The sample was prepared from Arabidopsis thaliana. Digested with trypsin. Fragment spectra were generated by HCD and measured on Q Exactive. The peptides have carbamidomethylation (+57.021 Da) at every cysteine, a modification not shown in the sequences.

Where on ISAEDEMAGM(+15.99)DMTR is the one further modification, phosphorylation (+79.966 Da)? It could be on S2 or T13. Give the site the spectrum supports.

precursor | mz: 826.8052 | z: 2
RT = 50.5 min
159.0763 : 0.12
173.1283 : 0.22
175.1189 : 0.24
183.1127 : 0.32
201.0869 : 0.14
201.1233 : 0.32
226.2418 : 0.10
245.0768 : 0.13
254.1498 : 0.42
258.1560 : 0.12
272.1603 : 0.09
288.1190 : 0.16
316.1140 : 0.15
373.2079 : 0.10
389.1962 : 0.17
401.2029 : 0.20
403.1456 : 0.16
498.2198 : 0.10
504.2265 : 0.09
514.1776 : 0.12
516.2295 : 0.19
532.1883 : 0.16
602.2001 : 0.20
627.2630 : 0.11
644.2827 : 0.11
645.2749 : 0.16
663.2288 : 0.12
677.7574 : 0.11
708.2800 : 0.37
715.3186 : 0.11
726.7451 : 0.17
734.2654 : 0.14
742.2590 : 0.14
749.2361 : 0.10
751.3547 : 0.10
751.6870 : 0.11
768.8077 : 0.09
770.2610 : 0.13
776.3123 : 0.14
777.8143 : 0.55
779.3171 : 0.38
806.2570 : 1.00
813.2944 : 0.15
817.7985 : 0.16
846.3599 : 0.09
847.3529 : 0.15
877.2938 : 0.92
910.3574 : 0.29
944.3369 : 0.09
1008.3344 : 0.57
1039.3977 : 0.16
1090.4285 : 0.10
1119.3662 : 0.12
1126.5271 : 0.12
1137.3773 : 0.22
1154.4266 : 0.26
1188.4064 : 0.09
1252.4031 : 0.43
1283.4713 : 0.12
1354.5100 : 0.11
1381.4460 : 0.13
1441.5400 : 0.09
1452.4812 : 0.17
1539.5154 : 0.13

The residue carrying it is T13: ISAEDEMAGM(+15.99)DMT(+79.97)R. Agreement with y6 at 806.2570, y7 at 877.2938 and y8 at 1008.3344 is found for T13 but not for S2.

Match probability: 0.99
Explained peaks:
  159.0763 int. SA
  173.1283 a2
  175.1189 y1
  183.1127 b2-H2O
  201.0869 int. AE
  201.1233 b2
  245.0768 int. ED
  254.1498 b3-H2O
  258.1560 y2-H3PO4
  272.1603 b3
  288.1190 int. SAE
  316.1140 int. AED
  373.2079 a4
  389.1962 y3-H3PO4
  401.2029 b4
  403.1456 int. SAED
  498.2198 b5-H2O
  504.2265 y4-H3PO4
  516.2295 b5
  602.2001 y4
  627.2630 b6-H2O
  645.2749 b6
  677.7574 y12-H3PO4 2+
  708.2800 y6-H3PO4
  726.7451 y12 2+
  742.2590 y6-CH4SO
  749.2361 y5
  770.2610 y13 2+
  776.3123 b7
  777.8143 prec-H3PO4 2+
  779.3171 y7-H3PO4
  806.2570 y6
  813.2944 y7-CH4SO
  817.7985 prec-H2O 2+
  847.3529 b8
  877.2938 y7
  910.3574 y8-H3PO4
  944.3369 y8-CH4SO
  1008.3344 y8
  1039.3977 y9-H3PO4
  1119.3662 y9-H2O
  1137.3773 y9
  1154.4266 y10-H3PO4
  1188.4064 y10-CH4SO
  1252.4031 y10
  1283.4713 y11-H3PO4
  1354.5100 y12-H3PO4
  1381.4460 y11
  1441.5400 y13-H3PO4
  1452.4812 y12
  1539.5154 y13